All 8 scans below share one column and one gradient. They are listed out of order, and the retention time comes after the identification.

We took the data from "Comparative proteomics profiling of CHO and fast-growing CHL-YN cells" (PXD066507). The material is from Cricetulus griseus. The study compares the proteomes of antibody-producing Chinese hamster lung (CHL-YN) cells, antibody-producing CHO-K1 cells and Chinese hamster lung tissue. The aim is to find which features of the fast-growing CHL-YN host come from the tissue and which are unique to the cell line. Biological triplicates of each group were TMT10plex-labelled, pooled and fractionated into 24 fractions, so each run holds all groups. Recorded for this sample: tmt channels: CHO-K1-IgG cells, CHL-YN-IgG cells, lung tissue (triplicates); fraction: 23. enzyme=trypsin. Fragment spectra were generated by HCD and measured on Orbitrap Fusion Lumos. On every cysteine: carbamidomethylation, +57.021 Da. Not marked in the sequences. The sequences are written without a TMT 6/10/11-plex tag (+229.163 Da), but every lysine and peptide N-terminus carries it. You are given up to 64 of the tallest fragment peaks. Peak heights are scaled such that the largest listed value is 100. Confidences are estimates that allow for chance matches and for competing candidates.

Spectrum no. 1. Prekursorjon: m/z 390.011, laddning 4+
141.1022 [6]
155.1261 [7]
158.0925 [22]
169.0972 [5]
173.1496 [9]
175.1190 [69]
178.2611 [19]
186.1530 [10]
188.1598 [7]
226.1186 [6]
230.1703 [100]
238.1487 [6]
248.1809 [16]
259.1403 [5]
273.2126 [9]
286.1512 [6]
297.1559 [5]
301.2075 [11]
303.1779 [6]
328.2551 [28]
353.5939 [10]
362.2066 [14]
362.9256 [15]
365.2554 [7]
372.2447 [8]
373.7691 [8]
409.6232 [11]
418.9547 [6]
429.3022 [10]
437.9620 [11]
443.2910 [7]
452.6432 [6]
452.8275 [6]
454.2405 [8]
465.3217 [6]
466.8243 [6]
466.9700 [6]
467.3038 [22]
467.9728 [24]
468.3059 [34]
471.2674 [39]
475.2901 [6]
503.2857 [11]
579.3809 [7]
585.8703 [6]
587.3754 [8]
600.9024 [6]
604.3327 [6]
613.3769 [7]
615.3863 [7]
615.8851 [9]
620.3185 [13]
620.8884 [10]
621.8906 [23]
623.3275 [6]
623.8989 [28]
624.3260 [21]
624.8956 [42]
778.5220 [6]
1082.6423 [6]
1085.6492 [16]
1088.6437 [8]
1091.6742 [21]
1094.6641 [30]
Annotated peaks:
m/z 175.1190: y1
m/z 303.1779: y3
m/z 471.2674: y5
m/z 301.2075: b1
m/z 372.2447: b2
m/z 365.2554: b3²⁺
m/z 362.9256: b4³⁺
m/z 418.9547: b6³⁺
m/z 437.9620: b7³⁺
m/z 158.0925: y1-NH3
m/z 286.1512: y3-NH3
m/z 454.2405: y5-NH3
m/z 273.2126: a1
m/z 226.1186: internal PAG
m/z 297.1559: internal PAGA
m/z 230.1703: tag ion
Peptide: AAKKPAGAR
Match probability: 99%
RT: 20.4 min

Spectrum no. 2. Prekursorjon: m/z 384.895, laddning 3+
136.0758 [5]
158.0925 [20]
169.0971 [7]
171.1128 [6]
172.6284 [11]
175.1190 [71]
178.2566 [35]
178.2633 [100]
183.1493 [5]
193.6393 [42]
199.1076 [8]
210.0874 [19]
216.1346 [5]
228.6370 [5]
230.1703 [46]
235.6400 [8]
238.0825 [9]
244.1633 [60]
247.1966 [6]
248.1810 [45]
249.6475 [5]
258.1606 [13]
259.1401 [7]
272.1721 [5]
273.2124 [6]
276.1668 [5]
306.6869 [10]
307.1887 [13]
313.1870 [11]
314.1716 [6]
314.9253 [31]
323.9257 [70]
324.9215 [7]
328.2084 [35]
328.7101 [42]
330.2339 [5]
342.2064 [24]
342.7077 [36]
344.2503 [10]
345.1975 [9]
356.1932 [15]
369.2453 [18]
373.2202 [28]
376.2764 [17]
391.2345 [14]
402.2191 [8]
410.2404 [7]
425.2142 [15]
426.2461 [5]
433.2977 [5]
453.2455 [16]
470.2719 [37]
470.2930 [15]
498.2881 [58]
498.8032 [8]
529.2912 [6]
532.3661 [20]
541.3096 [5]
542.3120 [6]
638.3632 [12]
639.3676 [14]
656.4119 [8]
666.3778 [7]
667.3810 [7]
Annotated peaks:
m/z 175.1190: y1
m/z 276.1668: y2
m/z 373.2202: y3
m/z 470.2719: y4
m/z 235.6400: y4²⁺
m/z 541.3096: y5
m/z 638.3632: y6
m/z 193.6393: b1²⁺
m/z 258.1606: b2²⁺
m/z 306.6869: b3²⁺
m/z 342.2064: b4²⁺
m/z 158.0925: y1-NH3
m/z 259.1401: y2-NH3
m/z 356.1932: y3-NH3
m/z 453.2455: y4-NH3
m/z 498.2881: b2-NH3
m/z 249.6475: b2-NH3²⁺
m/z 666.3778: b4-NH3
m/z 230.1703: tag ion
Peptide: REPAPPTR
Match probability: 99%
RT: 18.2 min

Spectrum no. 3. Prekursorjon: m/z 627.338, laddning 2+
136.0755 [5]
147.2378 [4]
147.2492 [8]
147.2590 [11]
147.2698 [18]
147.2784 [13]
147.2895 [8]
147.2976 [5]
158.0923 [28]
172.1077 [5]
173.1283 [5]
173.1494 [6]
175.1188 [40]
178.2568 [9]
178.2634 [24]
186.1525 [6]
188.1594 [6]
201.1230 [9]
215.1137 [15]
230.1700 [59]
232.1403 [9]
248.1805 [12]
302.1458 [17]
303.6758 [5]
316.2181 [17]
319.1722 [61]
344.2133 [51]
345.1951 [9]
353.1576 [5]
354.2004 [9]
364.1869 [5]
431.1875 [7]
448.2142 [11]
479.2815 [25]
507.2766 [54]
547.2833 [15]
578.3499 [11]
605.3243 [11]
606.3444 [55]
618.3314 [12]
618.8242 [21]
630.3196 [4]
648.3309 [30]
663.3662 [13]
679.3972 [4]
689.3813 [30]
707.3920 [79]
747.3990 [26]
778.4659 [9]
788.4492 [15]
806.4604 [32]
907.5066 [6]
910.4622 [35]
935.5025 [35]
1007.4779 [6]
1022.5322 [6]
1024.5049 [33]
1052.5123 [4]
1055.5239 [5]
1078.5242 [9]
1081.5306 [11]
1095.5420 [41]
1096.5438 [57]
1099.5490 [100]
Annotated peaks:
m/z 175.1188: y1
m/z 232.1403: y2
m/z 319.1722: y3
m/z 448.2142: y4
m/z 547.2833: y5
m/z 648.3309: y6
m/z 747.3990: y7
m/z 910.4622: y8
m/z 344.2133: b1
m/z 507.2766: b2
m/z 606.3444: b3
m/z 707.3920: b4
m/z 806.4604: b5
m/z 935.5025: b6
m/z 1022.5322: b7
m/z 158.0923: y1-NH3
m/z 215.1137: y2-NH3
m/z 302.1458: y3-NH3
m/z 431.1875: y4-NH3
m/z 630.3196: y6-H2O
m/z 689.3813: b4-H2O
m/z 788.4492: b5-H2O
m/z 316.2181: a1
m/z 479.2815: a2
m/z 578.3499: a3
m/z 679.3972: a4
m/z 778.4659: a5
m/z 907.5066: a6
m/z 618.3314: precursor-H2O²⁺
m/z 618.8242: precursor-NH3²⁺
m/z 173.1283: internal VT-CO
m/z 201.1230: internal VT
m/z 364.1869: internal YVT
m/z 136.0755: immonium Y
m/z 230.1700: tag ion
Peptide: NYVTVESGR
Match probability: 99%
RT: 35.8 min

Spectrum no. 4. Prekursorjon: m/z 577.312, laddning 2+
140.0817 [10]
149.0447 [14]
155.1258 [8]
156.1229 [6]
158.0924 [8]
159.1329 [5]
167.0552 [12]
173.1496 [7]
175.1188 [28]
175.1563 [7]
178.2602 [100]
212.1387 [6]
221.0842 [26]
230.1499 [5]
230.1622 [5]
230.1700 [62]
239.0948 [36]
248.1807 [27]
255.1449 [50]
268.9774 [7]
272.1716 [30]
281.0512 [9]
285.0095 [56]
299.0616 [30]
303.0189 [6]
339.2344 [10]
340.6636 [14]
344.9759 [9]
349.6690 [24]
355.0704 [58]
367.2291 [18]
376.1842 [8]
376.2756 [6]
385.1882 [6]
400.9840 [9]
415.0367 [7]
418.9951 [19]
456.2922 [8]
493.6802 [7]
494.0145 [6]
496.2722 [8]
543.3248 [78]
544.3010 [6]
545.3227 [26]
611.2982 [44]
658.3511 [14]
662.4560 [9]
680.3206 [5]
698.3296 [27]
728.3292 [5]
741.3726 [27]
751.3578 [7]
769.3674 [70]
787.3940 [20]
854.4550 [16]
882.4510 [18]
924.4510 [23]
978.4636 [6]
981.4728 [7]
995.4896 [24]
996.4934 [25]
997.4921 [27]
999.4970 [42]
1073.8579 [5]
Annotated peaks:
m/z 175.1188: y1
m/z 272.1716: y2
m/z 456.2922: y4
m/z 543.3248: y5
m/z 658.3511: y6
m/z 787.3940: y7
m/z 367.2291: b1
m/z 496.2722: b2
m/z 611.2982: b3
m/z 698.3296: b4
m/z 349.6690: b4²⁺
m/z 769.3674: b5
m/z 385.1882: b5²⁺
m/z 882.4510: b6
m/z 158.0924: y1-NH3
m/z 255.1449: y2-NH3
m/z 680.3206: b4-H2O
m/z 340.6636: b4-H2O²⁺
m/z 751.3578: b5-H2O
m/z 376.1842: b5-H2O²⁺
m/z 339.2344: a1
m/z 741.3726: a5
m/z 854.4550: a6
m/z 230.1700: tag ion
Peptide: HEDSAIPR
Match probability: 99%
RT: 22.2 min

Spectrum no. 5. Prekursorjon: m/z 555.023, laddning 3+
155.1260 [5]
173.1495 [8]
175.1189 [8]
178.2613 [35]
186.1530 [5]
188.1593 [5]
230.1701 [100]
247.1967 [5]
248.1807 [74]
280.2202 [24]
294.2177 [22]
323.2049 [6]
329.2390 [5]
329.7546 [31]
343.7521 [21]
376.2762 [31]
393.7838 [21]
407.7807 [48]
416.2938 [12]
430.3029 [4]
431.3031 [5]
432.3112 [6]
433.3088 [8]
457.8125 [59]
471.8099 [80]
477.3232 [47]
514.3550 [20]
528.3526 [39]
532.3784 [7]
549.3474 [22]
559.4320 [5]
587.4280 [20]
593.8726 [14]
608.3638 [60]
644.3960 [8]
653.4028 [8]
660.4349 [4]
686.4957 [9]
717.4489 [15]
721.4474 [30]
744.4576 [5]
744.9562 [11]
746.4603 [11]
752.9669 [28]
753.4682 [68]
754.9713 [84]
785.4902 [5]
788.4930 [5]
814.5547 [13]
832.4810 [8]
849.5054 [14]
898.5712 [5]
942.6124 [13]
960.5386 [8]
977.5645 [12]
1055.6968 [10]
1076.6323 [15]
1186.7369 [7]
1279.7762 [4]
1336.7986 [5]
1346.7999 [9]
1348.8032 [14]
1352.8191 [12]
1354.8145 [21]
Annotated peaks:
m/z 376.2762: y1
m/z 477.3232: y2
m/z 608.3638: y3
m/z 721.4474: y4
m/z 849.5054: y5
m/z 977.5645: y6
m/z 1076.6323: y7
m/z 587.4280: b1
m/z 294.2177: b1²⁺
m/z 686.4957: b2
m/z 343.7521: b2²⁺
m/z 814.5547: b3
m/z 407.7807: b3²⁺
m/z 942.6124: b4
m/z 471.8099: b4²⁺
m/z 1055.6968: b5
m/z 528.3526: b5²⁺
m/z 1186.7369: b6
m/z 593.8726: b6²⁺
m/z 644.3960: b7²⁺
m/z 832.4810: y5-NH3
m/z 960.5386: y6-NH3
m/z 559.4320: a1
m/z 549.3474: precursor-NH3³⁺
m/z 230.1701: tag ion
Peptide: KVQQLMTK
Match probability: 99%
RT: 47.2 min

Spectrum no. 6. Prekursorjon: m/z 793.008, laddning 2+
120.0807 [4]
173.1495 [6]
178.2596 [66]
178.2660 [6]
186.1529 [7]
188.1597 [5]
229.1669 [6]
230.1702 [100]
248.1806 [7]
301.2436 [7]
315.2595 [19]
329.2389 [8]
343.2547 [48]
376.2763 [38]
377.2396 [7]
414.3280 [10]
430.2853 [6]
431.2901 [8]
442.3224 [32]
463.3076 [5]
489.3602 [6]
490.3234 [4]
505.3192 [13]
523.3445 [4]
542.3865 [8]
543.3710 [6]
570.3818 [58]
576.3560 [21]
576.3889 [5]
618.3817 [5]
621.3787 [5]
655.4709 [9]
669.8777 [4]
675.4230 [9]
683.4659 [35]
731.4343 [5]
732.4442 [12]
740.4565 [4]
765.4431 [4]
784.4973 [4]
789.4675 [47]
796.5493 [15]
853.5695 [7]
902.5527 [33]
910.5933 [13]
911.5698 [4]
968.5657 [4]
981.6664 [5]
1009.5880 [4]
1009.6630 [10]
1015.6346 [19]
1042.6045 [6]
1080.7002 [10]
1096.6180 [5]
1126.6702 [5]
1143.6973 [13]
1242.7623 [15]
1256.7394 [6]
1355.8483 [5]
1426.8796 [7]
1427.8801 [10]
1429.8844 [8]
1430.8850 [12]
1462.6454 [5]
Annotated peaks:
m/z 376.2763: y1
m/z 505.3192: y2
m/z 576.3560: y3
m/z 675.4230: y4
m/z 732.4442: y5
m/z 789.4675: y6
m/z 902.5527: y7
m/z 1015.6346: y8
m/z 1143.6973: y9
m/z 1242.7623: y10
m/z 343.2547: b1
m/z 442.3224: b2
m/z 570.3818: b3
m/z 683.4659: b4
m/z 796.5493: b5
m/z 853.5695: b6
m/z 910.5933: b7
m/z 1009.6630: b8
m/z 1080.7002: b9
m/z 1126.6702: y9-NH3
m/z 315.2595: a1
m/z 414.3280: a2
m/z 542.3865: a3
m/z 655.4709: a4
m/z 981.6664: a8
m/z 784.4973: precursor-NH3²⁺
m/z 230.1702: tag ion
Peptide: LVQLLGGVAEK
Match probability: 99%
Apparently also in the isolation window: FLQFVTGTSK, 2+, precursor 793.47. Ions: y2 463.3076, b2 490.3234, b3 618.3817, y4 621.3787, y7 968.5657, y8 1096.6180
RT: 70.4 min

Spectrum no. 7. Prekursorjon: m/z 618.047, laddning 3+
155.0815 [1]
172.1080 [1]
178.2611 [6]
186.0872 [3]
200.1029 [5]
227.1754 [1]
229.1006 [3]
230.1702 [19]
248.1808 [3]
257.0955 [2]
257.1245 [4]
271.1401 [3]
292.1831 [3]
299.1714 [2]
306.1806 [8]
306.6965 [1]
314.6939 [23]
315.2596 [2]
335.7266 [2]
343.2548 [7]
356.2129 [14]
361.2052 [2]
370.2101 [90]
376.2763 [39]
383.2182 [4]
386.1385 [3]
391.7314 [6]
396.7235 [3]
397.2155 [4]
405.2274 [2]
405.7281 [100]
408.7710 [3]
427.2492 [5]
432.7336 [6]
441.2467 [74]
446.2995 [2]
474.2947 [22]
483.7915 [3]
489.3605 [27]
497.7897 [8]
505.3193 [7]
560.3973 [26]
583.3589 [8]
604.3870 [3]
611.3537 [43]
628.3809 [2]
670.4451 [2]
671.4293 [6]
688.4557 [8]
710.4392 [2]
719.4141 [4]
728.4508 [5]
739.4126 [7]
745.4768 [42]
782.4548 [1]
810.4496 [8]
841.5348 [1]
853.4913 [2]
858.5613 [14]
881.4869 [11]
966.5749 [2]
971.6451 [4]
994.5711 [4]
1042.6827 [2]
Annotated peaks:
m/z 376.2763: y1
m/z 489.3605: y2
m/z 560.3973: y3
m/z 688.4557: y4
m/z 745.4768: y5
m/z 858.5613: y6
m/z 971.6451: y7
m/z 1042.6827: y8
m/z 343.2548: b1
m/z 474.2947: b2
m/z 611.3537: b3
m/z 306.1806: b3²⁺
m/z 739.4126: b4
m/z 370.2101: b4²⁺
m/z 810.4496: b5
m/z 405.7281: b5²⁺
m/z 881.4869: b6
m/z 441.2467: b6²⁺
m/z 994.5711: b7
m/z 497.7897: b7²⁺
m/z 670.4451: y4-H2O
m/z 671.4293: y4-NH3
m/z 728.4508: y5-NH3
m/z 841.5348: y6-NH3
m/z 361.2052: b4-H2O²⁺
m/z 396.7235: b5-H2O²⁺
m/z 397.2155: b5-NH3²⁺
m/z 432.7336: b6-NH3²⁺
m/z 315.2596: a1
m/z 446.2995: a2
m/z 583.3589: a3
m/z 782.4548: a5
m/z 853.4913: a6
m/z 966.5749: a7
m/z 172.1080: internal QA-CO
m/z 186.0872: internal GQ
m/z 200.1029: internal QA
m/z 227.1754: internal LL
m/z 257.1245: internal GQA
m/z 271.1401: internal QAA
m/z 299.1714: internal LGQ
m/z 230.1702: tag ion
Peptide: LMHQAALLGQALK
Match probability: 99%
RT: 63.6 min

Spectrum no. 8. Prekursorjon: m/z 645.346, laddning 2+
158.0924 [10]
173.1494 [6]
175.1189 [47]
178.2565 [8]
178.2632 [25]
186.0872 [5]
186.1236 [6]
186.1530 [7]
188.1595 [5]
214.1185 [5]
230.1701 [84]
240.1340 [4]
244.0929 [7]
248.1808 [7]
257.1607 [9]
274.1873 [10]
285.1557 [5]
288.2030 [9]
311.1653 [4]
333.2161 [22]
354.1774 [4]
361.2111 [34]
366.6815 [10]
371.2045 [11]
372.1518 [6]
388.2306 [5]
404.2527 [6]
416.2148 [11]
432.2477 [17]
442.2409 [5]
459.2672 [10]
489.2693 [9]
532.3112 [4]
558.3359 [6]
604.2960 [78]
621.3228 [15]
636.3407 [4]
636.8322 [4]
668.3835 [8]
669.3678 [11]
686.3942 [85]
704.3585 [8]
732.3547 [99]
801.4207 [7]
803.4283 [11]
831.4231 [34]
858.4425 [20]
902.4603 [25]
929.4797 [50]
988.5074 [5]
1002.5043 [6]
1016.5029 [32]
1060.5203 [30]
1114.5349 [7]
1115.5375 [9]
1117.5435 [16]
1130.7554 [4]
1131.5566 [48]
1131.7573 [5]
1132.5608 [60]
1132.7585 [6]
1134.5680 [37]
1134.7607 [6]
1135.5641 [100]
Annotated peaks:
m/z 175.1189: y1
m/z 274.1873: y2
m/z 388.2306: y3
m/z 459.2672: y4
m/z 558.3359: y5
m/z 686.3942: y6
m/z 801.4207: y7
m/z 858.4425: y8
m/z 929.4797: y9
m/z 361.2111: b1
m/z 432.2477: b2
m/z 489.2693: b3
m/z 604.2960: b4
m/z 732.3547: b5
m/z 831.4231: b6
m/z 902.4603: b7
m/z 1016.5029: b8
m/z 158.0924: y1-NH3
m/z 257.1607: y2-NH3
m/z 371.2045: y3-NH3
m/z 442.2409: y4-NH3
m/z 669.3678: y6-NH3
m/z 333.2161: a1
m/z 404.2527: a2
m/z 704.3585: a5
m/z 803.4283: a6
m/z 988.5074: a8
m/z 636.3407: precursor-H2O²⁺
m/z 636.8322: precursor-NH3²⁺
m/z 186.0872: internal AN
m/z 186.1236: internal NV-CO
m/z 214.1185: internal NV
m/z 244.0929: internal DQ
m/z 285.1557: internal VAN
m/z 372.1518: internal AGDQ
m/z 230.1701: tag ion
Peptide: MAGDQVANVR
Match probability: 99%
RT: 35.8 min